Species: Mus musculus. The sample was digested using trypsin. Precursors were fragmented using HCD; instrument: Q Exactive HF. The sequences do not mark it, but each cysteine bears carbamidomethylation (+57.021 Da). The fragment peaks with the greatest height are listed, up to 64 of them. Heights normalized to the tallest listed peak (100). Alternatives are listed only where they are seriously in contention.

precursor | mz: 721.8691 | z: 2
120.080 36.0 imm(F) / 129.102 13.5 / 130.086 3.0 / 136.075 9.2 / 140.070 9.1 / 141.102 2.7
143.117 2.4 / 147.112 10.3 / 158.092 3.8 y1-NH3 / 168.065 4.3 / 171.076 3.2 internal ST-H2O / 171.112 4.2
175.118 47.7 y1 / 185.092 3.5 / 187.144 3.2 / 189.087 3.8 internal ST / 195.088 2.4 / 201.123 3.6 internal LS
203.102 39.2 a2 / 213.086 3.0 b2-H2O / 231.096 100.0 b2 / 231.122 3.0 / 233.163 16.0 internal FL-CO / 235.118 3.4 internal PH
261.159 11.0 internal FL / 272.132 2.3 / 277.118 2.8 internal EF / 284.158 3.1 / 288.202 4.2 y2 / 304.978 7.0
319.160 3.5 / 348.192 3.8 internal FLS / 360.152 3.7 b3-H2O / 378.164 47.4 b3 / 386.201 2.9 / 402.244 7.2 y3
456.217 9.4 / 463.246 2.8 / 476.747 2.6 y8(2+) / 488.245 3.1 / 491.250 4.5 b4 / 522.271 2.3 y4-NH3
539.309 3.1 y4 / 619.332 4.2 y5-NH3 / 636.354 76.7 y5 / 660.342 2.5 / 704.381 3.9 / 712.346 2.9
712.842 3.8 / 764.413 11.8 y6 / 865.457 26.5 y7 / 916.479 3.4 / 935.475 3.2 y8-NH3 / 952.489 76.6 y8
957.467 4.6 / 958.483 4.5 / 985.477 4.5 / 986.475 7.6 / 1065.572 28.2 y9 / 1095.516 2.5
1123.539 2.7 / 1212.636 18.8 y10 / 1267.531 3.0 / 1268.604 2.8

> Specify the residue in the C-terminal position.
R = arginine.

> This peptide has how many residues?
It contains 12 residues.

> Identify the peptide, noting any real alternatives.
  TEFLSTQPHNLR	0.99

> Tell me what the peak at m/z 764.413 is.
The signal at m/z 764.413 is annotated y6: the last 6 residues (QPHNLR), charge 1+.